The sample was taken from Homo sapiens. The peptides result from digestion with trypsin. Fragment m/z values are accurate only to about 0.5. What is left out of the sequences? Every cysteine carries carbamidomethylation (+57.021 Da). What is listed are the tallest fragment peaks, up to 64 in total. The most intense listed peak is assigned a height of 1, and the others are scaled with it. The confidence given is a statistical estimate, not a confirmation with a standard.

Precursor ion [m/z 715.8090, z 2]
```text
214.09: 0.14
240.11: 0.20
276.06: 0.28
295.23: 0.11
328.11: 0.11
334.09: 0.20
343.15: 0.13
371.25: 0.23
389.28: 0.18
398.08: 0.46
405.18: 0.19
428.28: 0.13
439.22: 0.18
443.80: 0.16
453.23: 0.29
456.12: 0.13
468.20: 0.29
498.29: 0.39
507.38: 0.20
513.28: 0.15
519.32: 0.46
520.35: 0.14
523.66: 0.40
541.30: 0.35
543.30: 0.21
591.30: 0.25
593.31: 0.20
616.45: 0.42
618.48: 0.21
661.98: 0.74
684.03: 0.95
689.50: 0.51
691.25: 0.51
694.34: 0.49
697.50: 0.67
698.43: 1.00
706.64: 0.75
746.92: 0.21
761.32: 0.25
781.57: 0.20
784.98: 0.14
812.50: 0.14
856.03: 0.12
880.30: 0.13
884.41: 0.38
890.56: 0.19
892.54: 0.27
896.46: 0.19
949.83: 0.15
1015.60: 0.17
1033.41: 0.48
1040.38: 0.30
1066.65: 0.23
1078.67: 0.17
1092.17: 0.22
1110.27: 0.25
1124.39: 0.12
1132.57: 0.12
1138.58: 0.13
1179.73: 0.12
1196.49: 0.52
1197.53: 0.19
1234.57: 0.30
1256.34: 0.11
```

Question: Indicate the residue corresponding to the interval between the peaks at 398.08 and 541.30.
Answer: The difference is 143.22, which corresponds to glutamate (E) with methylation, residue mass 143.06.

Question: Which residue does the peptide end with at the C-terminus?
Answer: Arginine (R)

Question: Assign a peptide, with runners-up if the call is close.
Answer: SM[Oxidation]YE[Methyl]EEINETR (fairly high)

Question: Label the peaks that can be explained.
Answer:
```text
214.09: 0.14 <unassigned>
240.11: 0.20 <unassigned>
276.06: 0.28 <y_2>
295.23: 0.11 <unassigned>
328.11: 0.11 <unassigned>
334.09: 0.20 <unassigned>
343.15: 0.13 <unassigned>
371.25: 0.23 <unassigned>
389.28: 0.18 <unassigned>
398.08: 0.46 <b_3>
405.18: 0.19 <y_3>
428.28: 0.13 <unassigned>
439.22: 0.18 <unassigned>
443.80: 0.16 <unassigned>
453.23: 0.29 <unassigned>
456.12: 0.13 <unassigned>
468.20: 0.29 <unassigned>
498.29: 0.39 <unassigned>
507.38: 0.20 <unassigned>
513.28: 0.15 <unassigned>
519.32: 0.46 <y_4>
520.35: 0.14 <y_4 isotope>
523.66: 0.40 <unassigned>
541.30: 0.35 <b_4>
543.30: 0.21 <unassigned>
591.30: 0.25 <unassigned>
593.31: 0.20 <unassigned>
616.45: 0.42 <unassigned>
618.48: 0.21 <unassigned>
661.98: 0.74 <unassigned>
684.03: 0.95 <unassigned>
689.50: 0.51 <unassigned>
691.25: 0.51 <unassigned>
694.34: 0.49 <unassigned>
697.50: 0.67 <unassigned>
698.43: 1.00 <unassigned>
706.64: 0.75 <prec-H2O 2+>
746.92: 0.21 <unassigned>
761.32: 0.25 <y_6>
781.57: 0.20 <unassigned>
784.98: 0.14 <unassigned>
812.50: 0.14 <unassigned>
856.03: 0.12 <unassigned>
880.30: 0.13 <unassigned>
884.41: 0.38 <unassigned>
890.56: 0.19 <unassigned>
892.54: 0.27 <unassigned>
896.46: 0.19 <unassigned>
949.83: 0.15 <unassigned>
1015.60: 0.17 <unassigned>
1033.41: 0.48 <y_8>
1040.38: 0.30 <unassigned>
1066.65: 0.23 <unassigned>
1078.67: 0.17 <unassigned>
1092.17: 0.22 <unassigned>
1110.27: 0.25 <unassigned>
1124.39: 0.12 <unassigned>
1132.57: 0.12 <unassigned>
1138.58: 0.13 <unassigned>
1179.73: 0.12 <unassigned>
1196.49: 0.52 <y_9>
1197.53: 0.19 <y_9 isotope>
1234.57: 0.30 <unassigned>
1256.34: 0.11 <b_10>
```

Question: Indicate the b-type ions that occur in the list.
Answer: b3, b4 and b10.